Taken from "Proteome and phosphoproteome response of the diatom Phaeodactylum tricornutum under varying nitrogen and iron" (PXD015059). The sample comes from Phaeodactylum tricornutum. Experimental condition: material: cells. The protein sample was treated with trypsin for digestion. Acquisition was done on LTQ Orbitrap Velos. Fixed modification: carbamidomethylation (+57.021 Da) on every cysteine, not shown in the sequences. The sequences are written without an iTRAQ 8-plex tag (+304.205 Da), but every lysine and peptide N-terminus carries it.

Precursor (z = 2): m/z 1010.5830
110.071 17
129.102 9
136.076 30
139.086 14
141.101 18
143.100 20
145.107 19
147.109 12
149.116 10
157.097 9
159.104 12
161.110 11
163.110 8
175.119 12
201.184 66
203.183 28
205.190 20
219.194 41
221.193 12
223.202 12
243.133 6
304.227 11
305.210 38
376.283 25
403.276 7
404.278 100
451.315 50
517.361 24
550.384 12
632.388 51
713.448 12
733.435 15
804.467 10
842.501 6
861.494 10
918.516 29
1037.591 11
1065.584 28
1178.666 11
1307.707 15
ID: VLDTAGGFLEYVK
Confidence: 99%
Molecular formula: C80[13C]14H150N20[15N]2O26 | Monoisotopic mass: 2019.1502 Da | Mass error: +0.6 ppm | Explained intensity: 56% | Backbone bonds with an ion: 12 of 12 | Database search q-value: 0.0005 | Species: Phaeodactylum tricornutum | Neutral mass: 2019.151 Da | Residues whose order the peaks leave open: none
Assigned peaks: Y immonium 136.076; LE internal 243.133; whole tag 305.210; a1 376.283; b1 404.278; y1 451.315; b2 517.361; y2 550.384; b3 632.388; y3 713.448; b4 733.435; b5 804.467; b6 861.494; b7 918.516; a8 1037.591; b8 1065.584; b9 1178.666; b10 1307.707